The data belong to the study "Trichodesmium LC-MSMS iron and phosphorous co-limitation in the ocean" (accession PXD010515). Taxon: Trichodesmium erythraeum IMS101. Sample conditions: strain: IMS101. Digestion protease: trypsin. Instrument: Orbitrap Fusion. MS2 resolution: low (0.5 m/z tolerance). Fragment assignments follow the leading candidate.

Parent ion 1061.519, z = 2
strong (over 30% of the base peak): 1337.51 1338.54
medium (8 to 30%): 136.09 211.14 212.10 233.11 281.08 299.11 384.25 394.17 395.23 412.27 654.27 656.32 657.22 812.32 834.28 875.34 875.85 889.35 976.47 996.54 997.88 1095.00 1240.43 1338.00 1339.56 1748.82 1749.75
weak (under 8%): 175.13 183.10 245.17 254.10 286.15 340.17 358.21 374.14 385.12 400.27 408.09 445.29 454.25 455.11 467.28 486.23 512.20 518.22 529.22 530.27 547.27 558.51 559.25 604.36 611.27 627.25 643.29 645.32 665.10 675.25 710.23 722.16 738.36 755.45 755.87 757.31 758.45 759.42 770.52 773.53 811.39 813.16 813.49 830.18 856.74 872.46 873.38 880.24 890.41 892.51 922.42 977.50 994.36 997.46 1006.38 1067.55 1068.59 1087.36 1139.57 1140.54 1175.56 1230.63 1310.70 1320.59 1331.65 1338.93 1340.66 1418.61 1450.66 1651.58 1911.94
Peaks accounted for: 1337.51 (y10), 889.35 (y6), 211.14 (b2), 136.09 (Y immonium), 976.47 (y7), 1748.82 (y15), 875.34 (y15(2+)), 654.27 (b7-18), 1749.75 (y15 13C), 1240.43 (y9), 1320.59 (y10-17), 183.10 (a2), 890.41 (y6 13C), 1139.57 (y8), 454.25 (b4-17), 374.14 (b3), 175.13 (y1), 977.50 (y7 13C), 1450.66 (y11), 1911.94 (y16), 611.27 (y4-18), 872.46 (y6-17)
Rank 1: IPYPGGSIPTYSPYYQYR
Certainty: 0.99
Competing matches: none in contention
Modifications: none; Monoisotopic mass: 2121.0207 Da; Cleavages seen: 9 of 17; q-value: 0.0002; Order not fixed by the main ion series: I1-P2, P4-S7, P13-Y17